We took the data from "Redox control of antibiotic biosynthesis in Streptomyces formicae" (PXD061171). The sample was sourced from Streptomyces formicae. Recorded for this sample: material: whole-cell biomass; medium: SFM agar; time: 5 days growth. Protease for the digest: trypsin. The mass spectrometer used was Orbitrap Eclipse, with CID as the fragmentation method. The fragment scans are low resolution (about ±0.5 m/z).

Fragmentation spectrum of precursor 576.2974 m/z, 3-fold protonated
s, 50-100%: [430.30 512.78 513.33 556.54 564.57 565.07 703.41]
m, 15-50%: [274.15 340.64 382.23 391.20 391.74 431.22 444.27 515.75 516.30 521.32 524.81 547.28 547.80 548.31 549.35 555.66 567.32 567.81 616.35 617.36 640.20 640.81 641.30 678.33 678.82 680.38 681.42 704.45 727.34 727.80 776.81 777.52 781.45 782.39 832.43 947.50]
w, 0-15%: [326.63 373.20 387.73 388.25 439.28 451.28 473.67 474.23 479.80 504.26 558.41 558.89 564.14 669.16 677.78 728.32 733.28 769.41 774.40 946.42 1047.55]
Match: [+304.2071]-M[+15.9949]DLTNESWGVVR - firm
PTMs: a TMTpro tag on the N-terminus and oxidation on M1
Molecular formula: C68[13C]7H120N18[15N]2O24S
Theoretical neutral mass: 1725.8681 Da
Measured neutral mass: 1725.870 Da
Residues the ladder does not order: M1-D2
Fragment annotation: y2 = 274.15; y3 = 373.20; y4 = 430.30; y4 isotope = 431.22; y8^2 = 474.23; b6^2 = 512.78; b7^2 = 556.54; b2 = 567.32; y5 = 616.35; b9^2 = 677.78; b3 = 680.38; y6 = 703.41; b10^2 = 727.80; b11^2 = 776.81; b4 = 781.45; b4 isotope = 782.39; y7 = 832.43; y8 = 946.42; y9 = 1047.55